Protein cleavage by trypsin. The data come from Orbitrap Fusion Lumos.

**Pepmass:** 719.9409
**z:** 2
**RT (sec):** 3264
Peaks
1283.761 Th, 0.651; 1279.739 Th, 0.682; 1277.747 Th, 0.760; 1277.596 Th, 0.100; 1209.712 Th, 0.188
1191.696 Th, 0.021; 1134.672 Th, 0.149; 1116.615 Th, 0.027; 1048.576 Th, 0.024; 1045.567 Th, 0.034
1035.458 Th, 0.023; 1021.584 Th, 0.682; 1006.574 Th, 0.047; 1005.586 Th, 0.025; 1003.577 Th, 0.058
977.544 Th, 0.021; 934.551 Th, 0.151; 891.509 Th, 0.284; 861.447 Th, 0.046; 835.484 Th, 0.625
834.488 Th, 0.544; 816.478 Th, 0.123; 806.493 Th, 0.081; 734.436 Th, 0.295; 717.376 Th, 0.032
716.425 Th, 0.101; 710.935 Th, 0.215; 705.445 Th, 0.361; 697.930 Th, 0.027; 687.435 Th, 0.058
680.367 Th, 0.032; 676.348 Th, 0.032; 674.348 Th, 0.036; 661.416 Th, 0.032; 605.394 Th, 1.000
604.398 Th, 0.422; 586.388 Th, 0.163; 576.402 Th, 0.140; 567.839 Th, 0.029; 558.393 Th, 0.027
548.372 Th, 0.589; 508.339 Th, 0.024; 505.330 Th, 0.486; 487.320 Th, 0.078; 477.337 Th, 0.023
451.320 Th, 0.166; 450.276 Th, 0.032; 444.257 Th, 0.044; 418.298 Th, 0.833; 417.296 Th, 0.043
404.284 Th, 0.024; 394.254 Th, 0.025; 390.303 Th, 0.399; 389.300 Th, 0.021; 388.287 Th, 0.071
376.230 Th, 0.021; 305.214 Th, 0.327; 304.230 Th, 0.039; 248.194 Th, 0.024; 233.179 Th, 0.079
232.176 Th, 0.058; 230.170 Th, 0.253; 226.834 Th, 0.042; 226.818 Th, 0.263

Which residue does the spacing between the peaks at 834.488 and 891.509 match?
The distance between the peaks is 57.021, which fits the residue mass of glycine (G), 57.021.

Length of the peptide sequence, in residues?
It contains 8 residues.

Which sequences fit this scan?
(+304.21)-ISVTEGPK(+304.21)
ID confidence: 99%

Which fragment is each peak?
whole tag 305.214
a1 390.303
b1 418.298
y1 451.320
a2 477.337
b2-H2O 487.320
b2 505.330
y2 548.372
a3 576.402
b3-H2O 586.388
b3 604.398
y3 605.394
b4-H2O 687.435
b4 705.445
prec-H2O^2 710.935
y4-H2O 716.425
y4 734.436
a5 806.493
b5-H2O 816.478
b5 834.488
y5 835.484
b6 891.509
y6 934.551
y7-H2O 1003.577
y7 1021.584

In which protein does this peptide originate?
Uncharacterized protein (Bd2223, Q6ML03), residues 45 to 52.

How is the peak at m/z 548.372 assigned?
Identity of m/z 548.372: y2 - the last 2 residues (PK), charge 1+.

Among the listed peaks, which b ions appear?
b1, b2, b3, b4, b5 and b6.

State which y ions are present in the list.
y1, y2, y3, y4, y5, y6 and y7.